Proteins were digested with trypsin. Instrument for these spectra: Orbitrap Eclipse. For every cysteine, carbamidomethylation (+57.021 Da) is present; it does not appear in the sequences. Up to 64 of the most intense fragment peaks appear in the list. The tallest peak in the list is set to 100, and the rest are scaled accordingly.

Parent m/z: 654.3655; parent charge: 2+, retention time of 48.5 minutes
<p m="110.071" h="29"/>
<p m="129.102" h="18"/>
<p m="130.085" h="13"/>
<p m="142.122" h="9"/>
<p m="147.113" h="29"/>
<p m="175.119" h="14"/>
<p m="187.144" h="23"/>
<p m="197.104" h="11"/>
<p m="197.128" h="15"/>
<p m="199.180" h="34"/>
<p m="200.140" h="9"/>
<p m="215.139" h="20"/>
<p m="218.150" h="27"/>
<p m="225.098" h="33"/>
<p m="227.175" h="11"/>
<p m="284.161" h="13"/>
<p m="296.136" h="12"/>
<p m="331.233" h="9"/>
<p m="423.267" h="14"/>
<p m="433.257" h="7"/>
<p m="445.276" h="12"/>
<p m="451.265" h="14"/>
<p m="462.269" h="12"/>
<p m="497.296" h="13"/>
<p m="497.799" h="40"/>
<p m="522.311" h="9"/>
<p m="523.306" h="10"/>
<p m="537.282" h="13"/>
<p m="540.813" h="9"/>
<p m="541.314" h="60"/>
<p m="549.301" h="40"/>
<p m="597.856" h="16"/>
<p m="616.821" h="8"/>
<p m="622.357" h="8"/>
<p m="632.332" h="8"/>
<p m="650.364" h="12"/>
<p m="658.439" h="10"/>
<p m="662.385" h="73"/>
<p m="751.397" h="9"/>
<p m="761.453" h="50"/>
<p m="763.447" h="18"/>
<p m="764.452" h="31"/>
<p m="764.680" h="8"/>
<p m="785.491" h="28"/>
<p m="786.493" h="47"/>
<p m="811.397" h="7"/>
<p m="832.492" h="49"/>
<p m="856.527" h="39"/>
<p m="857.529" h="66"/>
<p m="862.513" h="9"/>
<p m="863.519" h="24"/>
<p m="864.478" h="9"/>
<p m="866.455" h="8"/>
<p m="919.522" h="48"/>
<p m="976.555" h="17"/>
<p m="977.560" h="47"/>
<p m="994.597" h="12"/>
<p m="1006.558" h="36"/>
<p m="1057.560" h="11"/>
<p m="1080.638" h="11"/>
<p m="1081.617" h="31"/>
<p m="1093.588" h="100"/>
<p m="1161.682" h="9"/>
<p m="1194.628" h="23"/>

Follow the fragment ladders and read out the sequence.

The neutral mass calculated from the precursor m/z 654.3655 and charge 2+ is 1306.716 Da.

The y ions, taken from the C-terminus, build up from water plus a proton (19.018):
y1 175.119: +156.101 = R
y? 462.269: +287.150 = a mass that would fit M + R
y? 549.301: +87.032 = S
y? 662.385: +113.084 = L/I
y? 761.453: +99.068 = V
y? 832.492: +71.039 = A
y? 919.522: +87.030 = S
y? 1006.558: +87.036 = S
y? 1093.588: +87.030 = S
y? 1194.628: +101.040 = T
How far from the last y ion to MH+? 113.10 = L/I

Reading, N- to C-terminus: LTSSSAVLS[287.150]R (unresolved stretches are given as masses). Leu and Ile weigh the same, so both are written L.

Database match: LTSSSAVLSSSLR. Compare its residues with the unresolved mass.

287.150 = SSL (calculated 287.148)
The whole peptide comes to 1306.709 Da, against 1306.716 measured.

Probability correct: 99%
Ion assignments:
  1093.59 y11
  662.39 y6
  761.45 y7
  832.49 y8
  919.52 y9
  549.30 y5
  1006.56 y10
  1194.63 y12
  187.14 a2
  215.14 b2
  197.13 b2-H2O
  175.12 y1
  451.27 y9-H2O++
  284.16 b3-H2O
  462.27 y4
Probably co-isolated: LISHAGALVNLAK (2+), giving y1 147.11, y2 218.15, b2 227.18, y3 331.23, y4 445.28, b7 650.36, b8 763.45, y8 785.49, y9 856.53, b9 862.51, b10 976.56